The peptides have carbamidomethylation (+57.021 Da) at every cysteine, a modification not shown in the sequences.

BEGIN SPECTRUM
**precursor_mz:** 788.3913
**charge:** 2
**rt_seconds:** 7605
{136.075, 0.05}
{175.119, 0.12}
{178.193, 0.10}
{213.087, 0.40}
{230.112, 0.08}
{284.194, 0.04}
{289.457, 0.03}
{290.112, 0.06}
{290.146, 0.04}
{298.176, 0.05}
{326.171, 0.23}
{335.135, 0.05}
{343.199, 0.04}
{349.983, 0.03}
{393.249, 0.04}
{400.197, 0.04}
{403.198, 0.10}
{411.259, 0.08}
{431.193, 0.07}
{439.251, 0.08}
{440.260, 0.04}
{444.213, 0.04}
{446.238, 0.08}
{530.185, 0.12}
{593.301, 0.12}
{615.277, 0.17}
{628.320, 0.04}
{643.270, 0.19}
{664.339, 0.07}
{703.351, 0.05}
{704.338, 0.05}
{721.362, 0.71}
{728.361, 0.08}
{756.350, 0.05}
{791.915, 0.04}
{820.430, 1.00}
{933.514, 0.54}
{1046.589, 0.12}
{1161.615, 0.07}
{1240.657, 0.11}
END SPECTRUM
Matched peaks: {"175.12": "y1", "290.15": "y2", "446.24": "y4", "593.30": "y5", "664.34": "y6", "721.36": "y7", "820.43": "y8", "933.51": "y9", "1046.59": "y10", "1161.62": "y11", "530.19": "b5", "643.27": "b6", "756.35": "b7", "703.35": "y7-H2O", "704.34": "y7-NH3", "1240.66": "y12-H2O", "290.11": "a3", "615.28": "a6", "728.36": "a7", "213.09": "internal PD", "326.17": "internal PDL", "439.25": "internal PDLI", "136.08": "immonium Y"}
Best hit: N(-17.03)GYPDLIVGAFGVDR
Estimated probability: 65%
Lower-ranked matches: something unlisted - 35%
Neutral mass: 1574.768 Da

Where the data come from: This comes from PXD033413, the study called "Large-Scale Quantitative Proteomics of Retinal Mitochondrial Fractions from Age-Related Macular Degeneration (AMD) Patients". Material from Homo sapiens was analysed. Conditions of this sample: material: retinal pigment epithelium, organelle-enriched fraction; clinical group: early AMD (Minnesota Grading System stage 2). The peptides result from digestion with trypsin. These spectra were measured on Orbitrap Fusion Lumos.